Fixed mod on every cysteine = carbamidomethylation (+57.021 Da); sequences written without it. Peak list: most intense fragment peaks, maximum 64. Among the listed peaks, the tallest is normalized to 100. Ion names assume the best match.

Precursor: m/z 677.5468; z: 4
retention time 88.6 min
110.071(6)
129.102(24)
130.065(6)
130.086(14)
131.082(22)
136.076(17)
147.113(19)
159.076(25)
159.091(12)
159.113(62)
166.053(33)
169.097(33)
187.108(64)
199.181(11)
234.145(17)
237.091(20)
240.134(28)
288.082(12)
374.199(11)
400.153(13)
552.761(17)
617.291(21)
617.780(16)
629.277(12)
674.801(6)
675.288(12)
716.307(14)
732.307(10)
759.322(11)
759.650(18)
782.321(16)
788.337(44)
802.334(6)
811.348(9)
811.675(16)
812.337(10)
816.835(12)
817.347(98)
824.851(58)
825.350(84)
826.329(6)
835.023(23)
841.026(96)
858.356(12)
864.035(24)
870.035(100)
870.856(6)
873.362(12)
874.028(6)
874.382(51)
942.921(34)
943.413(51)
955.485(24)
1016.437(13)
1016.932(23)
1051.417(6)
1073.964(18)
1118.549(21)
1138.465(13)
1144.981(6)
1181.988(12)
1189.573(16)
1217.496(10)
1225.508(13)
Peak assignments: 147.11 -> y1, 234.15 -> y2, 374.20 -> y6++, 552.76 -> y9++, 617.29 -> y10++, 674.80 -> y11++, 824.85 -> y14++, 874.38 -> y15++, 942.92 -> y16++, 1016.44 -> y17++, 1073.96 -> y18++, 716.31 -> y18+++, 1138.47 -> y19++, 759.32 -> y19+++, 1181.99 -> y20++, 788.34 -> y20+++, 1225.51 -> y21++, 817.35 -> y21+++, 841.03 -> y22+++, 870.04 -> y23+++, 187.11 -> b2, 802.33 -> b15++, 825.35 -> b22+++, 129.10 -> y1-H2O, 130.09 -> y1-NH3, 169.10 -> b2-H2O, 240.13 -> b3-H2O, 159.11 -> a2, 131.08 -> internal SA-CO, 159.08 -> internal SA, 110.07 -> imm(H), 159.09 -> imm(W), 759.65 -> y19+++ 13C, 1016.93 -> y17++ 13C
Top candidate: VSASSEN[+0.9840]FHVGENDENQDRGNWSK (60%); VSASSENFHVGEN[+0.9840]DENQDRGNWSK (35%)
The site of the modification is ambiguous.
Protein match: Sodium- and chloride-dependent neutral and basic amino acid transporter B(0+) (SLC6A14, Q9UN76)
Position in protein: 18-41
Protein's organism: Homo sapiens

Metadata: The sample is from Homo sapiens. Conditions of this sample: material: colorectal tissue, microdissected cells (FFPE); clinical group: cancer. The protein sample was treated with trypsin for digestion. Fragment ions were generated by HCD.